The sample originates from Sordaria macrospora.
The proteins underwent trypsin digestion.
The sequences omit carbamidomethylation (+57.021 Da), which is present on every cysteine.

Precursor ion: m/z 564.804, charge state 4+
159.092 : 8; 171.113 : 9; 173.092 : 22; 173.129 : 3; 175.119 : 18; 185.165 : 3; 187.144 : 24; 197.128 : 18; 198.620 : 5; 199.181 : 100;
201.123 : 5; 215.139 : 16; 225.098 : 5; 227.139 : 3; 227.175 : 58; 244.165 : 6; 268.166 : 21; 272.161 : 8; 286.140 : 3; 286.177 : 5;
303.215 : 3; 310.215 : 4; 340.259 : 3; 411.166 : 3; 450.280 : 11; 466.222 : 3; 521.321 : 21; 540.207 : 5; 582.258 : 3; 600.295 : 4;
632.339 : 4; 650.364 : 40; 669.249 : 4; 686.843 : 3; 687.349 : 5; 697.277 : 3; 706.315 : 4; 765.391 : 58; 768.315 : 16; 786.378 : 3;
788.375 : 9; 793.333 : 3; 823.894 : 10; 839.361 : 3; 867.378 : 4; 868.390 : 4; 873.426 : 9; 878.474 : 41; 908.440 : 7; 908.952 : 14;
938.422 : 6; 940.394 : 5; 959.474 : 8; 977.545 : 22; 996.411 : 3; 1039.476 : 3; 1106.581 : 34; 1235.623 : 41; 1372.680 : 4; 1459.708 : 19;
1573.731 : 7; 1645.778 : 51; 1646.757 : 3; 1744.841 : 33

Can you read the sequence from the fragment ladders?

The precursor has m/z 564.804 and charge 4+, which gives a neutral mass of 2255.187 Da.

y-ion ladder, read starting at the C-terminus, from H2O plus a proton (19.018):
y1 175.119: +156.101 = R
y2 303.215: +128.096 = K
y3 450.280: +147.065 = F
y4 521.321: +71.041 = A
y5 650.364: +129.043 = E
y6 765.391: +115.027 = D
y7 878.474: +113.083 = L/I
y8 977.545: +99.071 = V
y9 1106.581: +129.036 = E
y10 1235.623: +129.042 = E
y11 1372.680: +137.057 = H
y12 1459.708: +87.028 = S
y? 1645.778: +186.070 = possibly W, or A + D, or E + G (order not shown)
y? 1744.841: +99.063 = V
From the last y ion up to MH+: 511.35 = a gap (residues unknown)

The b ions, taken from the N-terminus, build up from a proton (1.007):
b2 227.175: +226.168 = possibly L/I + L/I
b3 340.259: +113.084 = L/I

The complement of y 1744.841 lies 172.10 from b 340.259: possibly A + T (order not shown)

Reading, N- to C-terminus: <226.168>L<172.10>V<186.070>SHEEVLDEAFKR (unresolved stretches are given as masses). Read L as L or I.

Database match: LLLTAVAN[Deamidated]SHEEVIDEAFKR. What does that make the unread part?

- LL: calculated 226.168, observed 226.168
- TA: calculated 172.085, observed 172.10
- AN[Deamidated]: calculated 186.064, observed 186.070
The peptide's calculated mass is 2255.180 Da.

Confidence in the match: good
Peaks accounted for: 171.113 int. AV; 173.092 int. TA; 175.119 y1; 187.144 int. LT-28; 197.128 int. LT-18; 199.181 a2; 215.139 int. LT; 225.098 int. SH; 227.175 b2; 268.166 int. LTA-18; 272.161 int. TAV; 286.140 int. VAN[Deamidated]; 286.177 int. LTA; 303.215 y2; 340.259 b3; 450.280 y3; 521.321 y4; 650.364 y5; 686.843 y11(2+); 765.391 y6; 878.474 y7; 908.440 y16(2+); 977.545 y8; 1106.581 y9; 1235.623 y10; 1372.680 y11; 1459.708 y12; 1645.778 y14; 1744.841 y15